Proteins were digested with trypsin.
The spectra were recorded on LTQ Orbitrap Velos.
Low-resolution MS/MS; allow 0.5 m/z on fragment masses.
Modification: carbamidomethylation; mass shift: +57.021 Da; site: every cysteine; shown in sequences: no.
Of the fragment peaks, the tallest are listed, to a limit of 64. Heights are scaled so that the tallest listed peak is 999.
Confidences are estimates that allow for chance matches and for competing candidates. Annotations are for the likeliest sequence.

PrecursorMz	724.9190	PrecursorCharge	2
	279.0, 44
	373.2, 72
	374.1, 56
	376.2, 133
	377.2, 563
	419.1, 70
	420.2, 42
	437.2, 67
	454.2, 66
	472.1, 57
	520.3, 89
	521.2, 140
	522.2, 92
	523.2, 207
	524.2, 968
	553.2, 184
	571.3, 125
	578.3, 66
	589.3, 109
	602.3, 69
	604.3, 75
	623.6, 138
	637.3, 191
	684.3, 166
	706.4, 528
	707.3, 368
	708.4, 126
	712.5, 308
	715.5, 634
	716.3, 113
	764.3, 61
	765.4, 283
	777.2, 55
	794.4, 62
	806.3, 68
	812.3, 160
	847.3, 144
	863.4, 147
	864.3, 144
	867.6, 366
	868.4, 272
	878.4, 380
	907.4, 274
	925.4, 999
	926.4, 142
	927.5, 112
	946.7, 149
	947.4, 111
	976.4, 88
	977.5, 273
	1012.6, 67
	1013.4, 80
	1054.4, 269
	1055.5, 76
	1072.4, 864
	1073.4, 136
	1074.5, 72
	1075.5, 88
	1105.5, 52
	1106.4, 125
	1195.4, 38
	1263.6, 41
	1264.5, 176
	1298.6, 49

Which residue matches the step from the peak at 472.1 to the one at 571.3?
A residue mass of 99.1, that of valine (V), matches the observed gap of 99.2.

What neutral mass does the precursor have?
M = (m/z − 1.00728) × 2 = 1447.823 Da.

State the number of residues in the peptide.
Number of residues: 13.

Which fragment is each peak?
{"y3 +PEK[Label:2H(4)]": 377.2, "y4 +F": 524.2, "y5 +L": 637.3, "y6 +Q": 765.4, "y7 +I": 878.4, "y8 +V": 977.5, "y9 +E": 1106.4, "y10++ +T": 604.3, "y11 +G": 1264.5, "b5": 472.1, "b6 +V": 571.3, "b7 +I": 684.3, "b8 +Q": 812.3, "b9 +L": 925.4, "b10 +F": 1072.4, "b12 +PE": 1298.6, "b5-H2O": 454.2, "b6-H2O": 553.2, "b8-H2O": 794.4, "b9-H2O": 907.4, "b10-H2O": 1054.4, "parent-H2O++": 715.5, "b9 iso1": 926.4, "b10 iso1": 1073.4}

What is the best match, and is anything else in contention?
1. ALGTEVIQLFPEK[Label:2H(4)] [0.99]